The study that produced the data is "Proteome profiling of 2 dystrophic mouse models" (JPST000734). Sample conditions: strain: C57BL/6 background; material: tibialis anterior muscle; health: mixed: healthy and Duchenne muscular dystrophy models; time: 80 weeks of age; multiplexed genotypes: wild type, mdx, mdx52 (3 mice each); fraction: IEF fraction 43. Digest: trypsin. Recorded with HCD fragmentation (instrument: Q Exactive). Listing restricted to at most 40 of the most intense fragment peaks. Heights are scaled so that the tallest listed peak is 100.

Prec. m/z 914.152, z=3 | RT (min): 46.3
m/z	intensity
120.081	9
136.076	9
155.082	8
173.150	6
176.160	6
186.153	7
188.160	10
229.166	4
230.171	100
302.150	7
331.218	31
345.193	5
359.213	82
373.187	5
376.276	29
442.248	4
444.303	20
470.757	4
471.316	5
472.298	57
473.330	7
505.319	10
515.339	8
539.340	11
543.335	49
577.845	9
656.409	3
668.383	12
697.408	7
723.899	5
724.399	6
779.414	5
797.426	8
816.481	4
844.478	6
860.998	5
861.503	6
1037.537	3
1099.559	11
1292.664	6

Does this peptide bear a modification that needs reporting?
Yes, a TMT 6/10/11-plex tag on the N-terminus, a TMT 6/10/11-plex tag on K13 and a TMT 6/10/11-plex tag on K17.

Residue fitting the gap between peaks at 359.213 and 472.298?
Delta = 113.085; match: leucine or isoleucine (L/I) (residue mass 113.084).

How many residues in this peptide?
Number of residues: 17.

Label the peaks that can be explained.
120.08: imm(F) | 136.08: imm(Y) | 155.08: internal PG | 230.17: whole tag | 302.15: internal PGF | 331.22: a1 | 359.21: b1 | 373.19: internal APGF | 376.28: y1 | 444.30: a2 | 472.30: b2 | 505.32: y2 | 515.34: a3 | 543.34: b3 | 577.85: y5 2+ | 668.38: y3 | 697.41: b5 | 723.90: y7 2+ | 724.40: y7 2+ 13C | 779.41: y4-H2O | 797.43: y4 | 816.48: a6 | 844.48: b6 | 1099.56: y14 2+

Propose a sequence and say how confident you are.
[TMT6plex]-EIAPGFAYSEYEK[TMT6plex]EYEK[TMT6plex] 0.99

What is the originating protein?
Titin (Ttn, A2ASS6), residues 1206 to 1222.